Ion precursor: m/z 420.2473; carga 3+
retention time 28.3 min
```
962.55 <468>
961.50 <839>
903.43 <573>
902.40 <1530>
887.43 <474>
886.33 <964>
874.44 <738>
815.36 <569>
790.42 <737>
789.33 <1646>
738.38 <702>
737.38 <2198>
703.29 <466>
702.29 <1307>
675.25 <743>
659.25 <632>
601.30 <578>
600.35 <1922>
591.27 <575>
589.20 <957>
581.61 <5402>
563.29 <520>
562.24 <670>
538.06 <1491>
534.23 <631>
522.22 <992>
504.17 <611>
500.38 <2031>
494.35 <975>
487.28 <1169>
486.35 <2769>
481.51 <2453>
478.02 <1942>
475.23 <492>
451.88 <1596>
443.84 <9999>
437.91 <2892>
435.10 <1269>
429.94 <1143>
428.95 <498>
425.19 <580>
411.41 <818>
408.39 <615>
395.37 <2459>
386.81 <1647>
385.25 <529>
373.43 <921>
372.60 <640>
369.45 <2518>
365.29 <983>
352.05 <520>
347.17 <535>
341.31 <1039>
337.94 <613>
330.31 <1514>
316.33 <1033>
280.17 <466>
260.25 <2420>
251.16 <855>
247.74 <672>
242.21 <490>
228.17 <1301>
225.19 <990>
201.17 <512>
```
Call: PSISHHLNILK, probability 99%
Mods: none
Formula: C57H95N17O15
Monoisotopic mass: 1257.7194 Da
Precursor mass error: +0.6 ppm
Intensity explained: 55%
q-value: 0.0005
Stretches of unproven order: L10-K11
What each peak is: [(242.21, "y2-H2O"), (260.25, "y2"), (280.17, "b3-H2O"), (330.31, "b6++"), (369.45, "y6++"), (373.43, "y3"), (385.25, "b4"), (386.81, "b7++"), (437.91, "y7++"), (443.84, "b8++"), (481.51, "y8++"), (500.38, "b9++"), (504.17, "b5-H2O"), (522.22, "b5"), (538.06, "y9++"), (581.61, "y10++"), (600.35, "y5"), (601.30, "y5 isotope"), (659.25, "b6"), (737.38, "y6"), (738.38, "y6 isotope"), (874.44, "y7"), (886.33, "b8"), (887.43, "b8 isotope"), (961.50, "y8"), (962.55, "y8 isotope")]

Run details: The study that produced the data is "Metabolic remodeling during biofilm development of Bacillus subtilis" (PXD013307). The origin of the sample is Bacillus subtilis subsp. subtilis NCIB 3610 = ATCC 6051 = DSM 10. Sample details: strain: NCIB 3610; material: pellicle biofilm cells; time: 32 h. Proteolytic enzyme: trypsin. The fragmentation method was HCD. The fragment scans are low resolution (about ±0.5 m/z).